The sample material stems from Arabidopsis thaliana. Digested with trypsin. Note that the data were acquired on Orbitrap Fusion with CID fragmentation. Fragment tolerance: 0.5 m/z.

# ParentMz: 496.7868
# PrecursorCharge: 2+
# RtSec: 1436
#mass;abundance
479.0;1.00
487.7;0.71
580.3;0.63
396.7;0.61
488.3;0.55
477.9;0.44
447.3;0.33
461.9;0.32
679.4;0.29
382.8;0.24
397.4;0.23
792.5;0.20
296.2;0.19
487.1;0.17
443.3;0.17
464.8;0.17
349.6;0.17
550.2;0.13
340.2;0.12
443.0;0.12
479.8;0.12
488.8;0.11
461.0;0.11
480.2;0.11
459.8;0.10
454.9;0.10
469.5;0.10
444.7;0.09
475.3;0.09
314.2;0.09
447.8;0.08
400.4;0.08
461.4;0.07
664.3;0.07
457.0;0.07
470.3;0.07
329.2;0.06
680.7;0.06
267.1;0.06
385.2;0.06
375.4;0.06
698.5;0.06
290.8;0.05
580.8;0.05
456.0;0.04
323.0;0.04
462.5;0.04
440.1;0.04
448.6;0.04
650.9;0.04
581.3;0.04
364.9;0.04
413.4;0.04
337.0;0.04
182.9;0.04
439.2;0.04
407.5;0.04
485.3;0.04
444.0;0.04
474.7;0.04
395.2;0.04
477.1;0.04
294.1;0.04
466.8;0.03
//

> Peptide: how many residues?
9 residues.

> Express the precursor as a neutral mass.
Result 991.559 Da; calc: (m/z − 1.00728) × 2.

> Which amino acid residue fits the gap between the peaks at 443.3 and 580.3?
Difference 137.0, in line with histidine (H) (residue mass 137.1).

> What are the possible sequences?
VTIVHNGPR
Match confidence: 0.99

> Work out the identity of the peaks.
mz,ion
329.2,y3+
443.3,y4+
580.3,y5+
679.4,y6+
340.2,y6++
792.5,y7+
396.7,y7++
447.3,y8++
314.2,b3+
413.4,b4+
550.2,b5+
664.3,b6+
296.2,b3-H2O+
395.2,b4-H2O+
487.7,parent-H2O++

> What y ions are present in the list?
y3, y4, y5, y6, y7 and y8.

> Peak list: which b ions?
b3, b4, b5 and b6.

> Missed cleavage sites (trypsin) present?
Count: 0.